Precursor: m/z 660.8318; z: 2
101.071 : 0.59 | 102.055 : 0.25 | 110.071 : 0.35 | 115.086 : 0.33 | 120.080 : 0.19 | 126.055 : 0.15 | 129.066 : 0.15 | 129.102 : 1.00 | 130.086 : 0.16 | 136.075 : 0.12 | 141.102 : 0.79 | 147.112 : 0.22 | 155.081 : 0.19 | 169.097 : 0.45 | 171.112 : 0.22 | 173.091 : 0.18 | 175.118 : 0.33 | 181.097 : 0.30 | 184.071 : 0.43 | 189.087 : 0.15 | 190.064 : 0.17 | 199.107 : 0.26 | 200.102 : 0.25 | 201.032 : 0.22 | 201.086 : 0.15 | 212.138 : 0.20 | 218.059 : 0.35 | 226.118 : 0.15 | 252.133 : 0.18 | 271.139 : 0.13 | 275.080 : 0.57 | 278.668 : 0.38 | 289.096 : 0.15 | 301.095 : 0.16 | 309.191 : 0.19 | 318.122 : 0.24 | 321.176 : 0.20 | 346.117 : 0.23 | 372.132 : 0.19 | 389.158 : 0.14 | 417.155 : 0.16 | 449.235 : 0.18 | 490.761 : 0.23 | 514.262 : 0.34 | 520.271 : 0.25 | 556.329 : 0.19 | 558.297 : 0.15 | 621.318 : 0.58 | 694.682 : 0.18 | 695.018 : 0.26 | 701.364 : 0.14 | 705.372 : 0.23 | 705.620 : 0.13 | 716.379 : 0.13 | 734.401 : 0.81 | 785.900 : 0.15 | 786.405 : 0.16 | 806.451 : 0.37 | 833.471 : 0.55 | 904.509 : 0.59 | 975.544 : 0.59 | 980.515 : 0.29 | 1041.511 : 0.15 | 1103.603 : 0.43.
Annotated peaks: 147.11 (y1); 321.18 (y3); 449.24 (y4); 520.27 (y5); 621.32 (y6); 734.40 (y7); 833.47 (y8); 904.51 (y9); 975.54 (y10); 1103.60 (y12); 218.06 (b2); 275.08 (b3); 346.12 (b4); 417.16 (b5); 129.10 (y1-18); 130.09 (y1-17); 190.06 (a2); 318.12 (a4); 389.16 (a5); 200.10 (internal GAA); 271.14 (internal GAAA); 289.10 (internal C(cam)GA); 101.07 (immonium Q)
Proposed sequence: GC(cam)GAAAVITAQSSK
Reliability: 99%
Mods: carbamidomethylation on C2
Elemental formula: C53H93N17O20S
Calculated mass: 1319.6503 Da
Precursor mass error: -1.0 ppm
Share of listed intensity explained: 47%
Bonds covered: 11 of 13
Species: Sparus aurata

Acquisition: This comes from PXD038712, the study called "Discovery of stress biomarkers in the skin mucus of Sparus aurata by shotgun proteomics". Species sampled: Sparus aurata. Conditions of this sample: material: skin mucus; treatment: hypoxia. Digestion was done with trypsin. Run on Q Exactive.